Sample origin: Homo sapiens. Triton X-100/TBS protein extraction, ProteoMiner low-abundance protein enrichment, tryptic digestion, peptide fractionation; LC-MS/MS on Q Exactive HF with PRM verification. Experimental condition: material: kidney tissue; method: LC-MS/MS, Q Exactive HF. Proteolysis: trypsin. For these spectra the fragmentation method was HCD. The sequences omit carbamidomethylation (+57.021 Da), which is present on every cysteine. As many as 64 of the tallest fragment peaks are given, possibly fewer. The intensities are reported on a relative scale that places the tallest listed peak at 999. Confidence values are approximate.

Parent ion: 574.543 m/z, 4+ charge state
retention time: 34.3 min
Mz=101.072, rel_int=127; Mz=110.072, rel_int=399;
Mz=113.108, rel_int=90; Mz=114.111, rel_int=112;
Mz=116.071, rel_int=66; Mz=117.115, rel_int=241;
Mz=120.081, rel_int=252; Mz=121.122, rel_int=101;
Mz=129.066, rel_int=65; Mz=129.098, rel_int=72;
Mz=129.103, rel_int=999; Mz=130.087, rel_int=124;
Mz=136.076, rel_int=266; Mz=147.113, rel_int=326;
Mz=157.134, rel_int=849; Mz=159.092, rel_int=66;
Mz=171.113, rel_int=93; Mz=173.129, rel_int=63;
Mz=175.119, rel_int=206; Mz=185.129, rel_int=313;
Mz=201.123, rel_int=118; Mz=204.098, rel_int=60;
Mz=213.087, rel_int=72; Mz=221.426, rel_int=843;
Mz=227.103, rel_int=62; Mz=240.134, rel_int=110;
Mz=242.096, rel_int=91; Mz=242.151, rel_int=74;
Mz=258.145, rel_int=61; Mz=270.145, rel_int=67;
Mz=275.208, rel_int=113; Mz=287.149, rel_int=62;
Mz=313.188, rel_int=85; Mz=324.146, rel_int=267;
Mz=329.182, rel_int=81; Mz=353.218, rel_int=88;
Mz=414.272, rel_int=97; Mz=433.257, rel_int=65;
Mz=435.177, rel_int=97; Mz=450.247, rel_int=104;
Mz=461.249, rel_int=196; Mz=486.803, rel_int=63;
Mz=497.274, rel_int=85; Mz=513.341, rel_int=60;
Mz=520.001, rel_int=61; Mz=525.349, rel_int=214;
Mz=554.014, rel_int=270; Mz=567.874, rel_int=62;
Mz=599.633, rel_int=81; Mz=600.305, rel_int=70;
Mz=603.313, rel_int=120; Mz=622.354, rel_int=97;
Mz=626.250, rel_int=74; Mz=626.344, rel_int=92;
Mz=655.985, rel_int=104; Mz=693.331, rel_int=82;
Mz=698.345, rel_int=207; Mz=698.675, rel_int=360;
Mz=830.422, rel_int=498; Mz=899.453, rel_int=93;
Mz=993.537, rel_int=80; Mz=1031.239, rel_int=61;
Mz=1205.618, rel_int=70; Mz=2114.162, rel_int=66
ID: ALQWHPDKNPDNKEFAEKK
Assignment confidence: 0.99
Not ruled out: none
Molecular formula: C103H155N29O31
Protein: DnaJ homolog subfamily B member 2 (DNAJB2, P25686)
Residues: 27-45
Neutral mass: 2294.143 Da
Matched peaks: 101.072 -> immonium Q | 110.072 -> immonium H | 120.081 -> immonium F | 129.103 -> y1-H2O | 130.087 -> y1-NH3 | 147.113 -> y1 | 157.134 -> a2 | 159.092 -> immonium W | 185.129 -> b2 | 275.208 -> y2 | 313.188 -> b3 | 329.182 -> internal-AEK | 497.274 -> y8++ | 599.633 -> y15+++ | 603.313 -> y10++ | 622.354 -> y5 | 830.422 -> y14++ | 993.537 -> y8 | 1205.618 -> y10